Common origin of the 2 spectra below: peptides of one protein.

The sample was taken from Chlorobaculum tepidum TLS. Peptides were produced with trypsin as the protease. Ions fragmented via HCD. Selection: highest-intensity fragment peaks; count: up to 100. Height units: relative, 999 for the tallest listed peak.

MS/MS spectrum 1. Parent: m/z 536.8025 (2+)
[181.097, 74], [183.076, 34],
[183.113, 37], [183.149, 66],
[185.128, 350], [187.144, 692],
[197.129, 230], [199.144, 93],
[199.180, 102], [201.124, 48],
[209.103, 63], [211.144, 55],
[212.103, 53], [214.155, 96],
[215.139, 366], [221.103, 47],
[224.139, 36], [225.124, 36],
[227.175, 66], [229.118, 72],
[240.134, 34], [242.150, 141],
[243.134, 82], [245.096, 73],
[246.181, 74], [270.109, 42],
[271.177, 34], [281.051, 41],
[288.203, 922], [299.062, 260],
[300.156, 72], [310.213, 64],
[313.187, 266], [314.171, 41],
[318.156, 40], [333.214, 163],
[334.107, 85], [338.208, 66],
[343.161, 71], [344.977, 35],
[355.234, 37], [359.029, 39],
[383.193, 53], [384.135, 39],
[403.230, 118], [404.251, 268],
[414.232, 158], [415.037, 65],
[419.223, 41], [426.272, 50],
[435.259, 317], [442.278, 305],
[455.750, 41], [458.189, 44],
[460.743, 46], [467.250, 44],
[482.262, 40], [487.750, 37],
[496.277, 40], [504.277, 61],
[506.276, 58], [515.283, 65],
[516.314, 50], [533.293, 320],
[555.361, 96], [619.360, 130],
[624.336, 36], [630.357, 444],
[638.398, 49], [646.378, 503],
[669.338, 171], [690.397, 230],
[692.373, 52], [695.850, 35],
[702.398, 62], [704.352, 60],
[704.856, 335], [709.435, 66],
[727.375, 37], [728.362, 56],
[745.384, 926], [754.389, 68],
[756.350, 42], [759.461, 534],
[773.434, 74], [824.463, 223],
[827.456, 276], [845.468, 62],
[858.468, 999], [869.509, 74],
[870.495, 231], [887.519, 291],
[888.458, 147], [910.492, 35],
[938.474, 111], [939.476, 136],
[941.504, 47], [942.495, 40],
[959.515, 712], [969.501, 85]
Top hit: ITIDNIDIR (prob. 99%)
Annotation: 187.144 a2 | 197.129 b2-H2O | 215.139 b2 | 271.177 y2-NH3 | 288.203 y2 | 310.213 b3-H2O | 343.161 IDN internal | 403.230 y3 | 458.189 DNID internal | 516.314 y4 | 630.357 y5 | 727.375 y6-H2O | 728.362 y6-NH3 | 745.384 y6 | 858.468 y7 | 941.504 y8-H2O | 942.495 y8-NH3 | 959.515 y8
Probably mixed in: ALQLLEASVK (2+, m/z 536.32): 185.128 b2 | 246.181 y2 | 313.187 b3 | 333.214 y3 | 404.251 y4 | 426.272 b4 | 533.293 y5 | 646.378 y6 | 759.461 y7 | 887.519 y8

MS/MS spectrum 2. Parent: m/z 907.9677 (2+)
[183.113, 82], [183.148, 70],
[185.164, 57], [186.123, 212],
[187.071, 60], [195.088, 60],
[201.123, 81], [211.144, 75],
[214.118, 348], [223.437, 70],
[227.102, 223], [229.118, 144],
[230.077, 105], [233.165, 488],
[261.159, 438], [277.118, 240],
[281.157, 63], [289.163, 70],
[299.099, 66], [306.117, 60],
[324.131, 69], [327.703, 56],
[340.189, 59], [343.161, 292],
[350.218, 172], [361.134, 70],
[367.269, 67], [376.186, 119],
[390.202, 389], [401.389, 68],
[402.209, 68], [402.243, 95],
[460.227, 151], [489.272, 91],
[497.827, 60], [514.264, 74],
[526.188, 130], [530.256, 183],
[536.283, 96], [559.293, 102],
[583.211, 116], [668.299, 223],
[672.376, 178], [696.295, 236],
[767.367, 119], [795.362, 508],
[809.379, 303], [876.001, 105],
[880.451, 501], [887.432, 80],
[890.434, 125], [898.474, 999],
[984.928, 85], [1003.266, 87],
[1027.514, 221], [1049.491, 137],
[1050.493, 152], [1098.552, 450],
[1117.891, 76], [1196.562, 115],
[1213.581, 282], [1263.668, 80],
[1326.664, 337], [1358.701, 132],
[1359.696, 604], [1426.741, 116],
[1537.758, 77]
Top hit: LFEVLDAEPEIVNGNR (prob. 99%)
Annotation: 187.071 DA internal | 201.123 EV-CO internal | 227.102 EP internal | 229.118 EV internal | 233.165 a2 | 261.159 b2 | 277.118 FE internal | 289.163 y2 | 340.189 PEI internal | 376.186 FEV internal | 390.202 b3 | 460.227 y4 | 489.272 b4 | 514.264 y9 2+ | 559.293 y5 | 672.376 y6 | 898.474 y8 | 1027.514 y9 | 1098.552 y10 | 1196.562 y11-NH3 | 1213.581 y11 | 1326.664 y12 | 1537.758 y14-NH3
Probably mixed in: NVELPLVYAGVEPEER (2+, m/z 907.47): 214.118 b2 | 343.161 b3 | 530.256 y4 | 1049.491 y9 | 1358.701 y12

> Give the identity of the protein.
ABC transporter, ATP-binding protein (CT0215, Q8KFV5).

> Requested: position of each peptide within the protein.
LFEVLDAEPEIVNGNR (344-359), ITIDNIDIR (429-437).

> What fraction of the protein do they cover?
25 of its 620 residues (4%).